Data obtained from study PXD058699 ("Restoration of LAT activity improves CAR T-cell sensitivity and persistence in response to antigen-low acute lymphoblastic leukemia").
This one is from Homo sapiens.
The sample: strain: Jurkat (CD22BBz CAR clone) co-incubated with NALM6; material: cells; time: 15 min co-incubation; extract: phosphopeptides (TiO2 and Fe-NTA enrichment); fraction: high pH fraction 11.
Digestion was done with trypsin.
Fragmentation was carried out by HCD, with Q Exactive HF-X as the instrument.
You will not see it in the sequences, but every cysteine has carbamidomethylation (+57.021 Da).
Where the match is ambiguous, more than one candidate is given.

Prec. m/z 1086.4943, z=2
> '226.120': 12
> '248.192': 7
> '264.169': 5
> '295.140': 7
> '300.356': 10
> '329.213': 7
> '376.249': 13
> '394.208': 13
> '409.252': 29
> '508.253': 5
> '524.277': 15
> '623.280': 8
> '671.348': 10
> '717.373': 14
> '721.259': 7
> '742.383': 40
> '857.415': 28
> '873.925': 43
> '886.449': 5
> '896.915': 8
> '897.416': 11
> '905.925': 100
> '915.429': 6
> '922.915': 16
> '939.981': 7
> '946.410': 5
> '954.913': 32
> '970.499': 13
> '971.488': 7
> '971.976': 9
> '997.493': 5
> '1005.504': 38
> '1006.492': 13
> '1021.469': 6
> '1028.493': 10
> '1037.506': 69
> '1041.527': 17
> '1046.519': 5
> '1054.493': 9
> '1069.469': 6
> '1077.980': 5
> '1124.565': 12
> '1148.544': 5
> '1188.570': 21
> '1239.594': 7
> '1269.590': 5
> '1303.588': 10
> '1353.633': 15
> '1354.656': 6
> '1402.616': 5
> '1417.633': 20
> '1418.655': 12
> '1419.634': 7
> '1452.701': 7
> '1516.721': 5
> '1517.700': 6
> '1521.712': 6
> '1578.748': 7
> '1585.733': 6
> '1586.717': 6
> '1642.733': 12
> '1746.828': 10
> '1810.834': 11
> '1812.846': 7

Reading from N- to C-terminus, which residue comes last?
Arginine, i.e. R.

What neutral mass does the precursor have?
2170.974 Da, from (m/z − 1.00728) × 2.

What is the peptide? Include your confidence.
MK[Label:2H(4)]PAGS[Phospho]VNDM[Oxidation]ALDAFDLDR[Label:13C(6)]
Probability correct: 99%

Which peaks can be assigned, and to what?
905.925 (y17-H3PO4++); 1037.506 (precursor-H3PO4++); 742.383 (y6); 954.913 (y17++); 409.252 (y3); 857.415 (y7); 1188.570 (y10); 1417.633 (y12); 1041.527 (y9); 922.915 (y17-CH4SO++); 524.277 (y4); 1353.633 (y12-CH4SO); 970.499 (y8); 226.120 (internal PAG); 1124.565 (y10-CH4SO); 1642.733 (y15-H3PO4); 1810.834 (y17-H3PO4); 671.348 (y5); 1303.588 (y11); 1054.493 (precursor-CH4SO++); 971.976 (y18-H3PO4++); 1239.594 (y11-CH4SO); 1452.701 (y13-CH4SO); 1585.733 (y14-H3PO4); 264.169 (b2); 946.410 (y17-NH3++); 1516.721 (y13); 886.449 (b9-H3PO4); 1077.980 (precursor-NH3++)